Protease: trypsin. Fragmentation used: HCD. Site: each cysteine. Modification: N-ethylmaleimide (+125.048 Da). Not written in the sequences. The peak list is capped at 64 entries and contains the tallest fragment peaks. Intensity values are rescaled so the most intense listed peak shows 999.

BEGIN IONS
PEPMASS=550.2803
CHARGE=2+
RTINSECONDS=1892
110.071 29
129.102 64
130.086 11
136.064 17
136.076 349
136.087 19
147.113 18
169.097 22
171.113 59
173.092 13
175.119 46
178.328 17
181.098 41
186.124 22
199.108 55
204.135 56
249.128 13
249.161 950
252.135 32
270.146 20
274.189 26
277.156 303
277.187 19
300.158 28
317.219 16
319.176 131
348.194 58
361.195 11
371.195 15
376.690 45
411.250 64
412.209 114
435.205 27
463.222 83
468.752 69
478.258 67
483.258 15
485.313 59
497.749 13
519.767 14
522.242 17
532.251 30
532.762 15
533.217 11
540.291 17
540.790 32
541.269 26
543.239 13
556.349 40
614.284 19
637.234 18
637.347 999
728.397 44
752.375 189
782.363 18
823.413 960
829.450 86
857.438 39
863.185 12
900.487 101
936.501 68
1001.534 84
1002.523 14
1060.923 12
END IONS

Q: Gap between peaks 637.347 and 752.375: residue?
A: A residue mass of 115.027, that of aspartate (D), matches the observed gap of 115.028.

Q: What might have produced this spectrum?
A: YIADPEHVR (confidence 99%)

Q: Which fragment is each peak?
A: [(175.12, "y1"), (274.19, "y2"), (411.25, "y3"), (540.29, "y4"), (637.35, "y5"), (319.18, "y5++"), (752.38, "y6"), (376.69, "y6++"), (823.41, "y7"), (412.21, "y7++"), (936.50, "y8"), (468.75, "y8++"), (277.16, "b2"), (348.19, "b3"), (463.22, "b4"), (249.16, "a2"), (300.16, "int(IAD)"), (110.07, "immonium H"), (136.08, "immonium Y")]

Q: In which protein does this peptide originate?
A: Gamma-glutamyltranspeptidase (Rt10032_c02g1184, A0A511K9V8, Rhodotorula toruloides), residues 341 to 349 (other genes whose proteins hold it: 2).

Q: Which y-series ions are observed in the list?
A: y1, y2, y3, y4, y5, y6, y7 and y8.

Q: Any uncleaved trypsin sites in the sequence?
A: None present.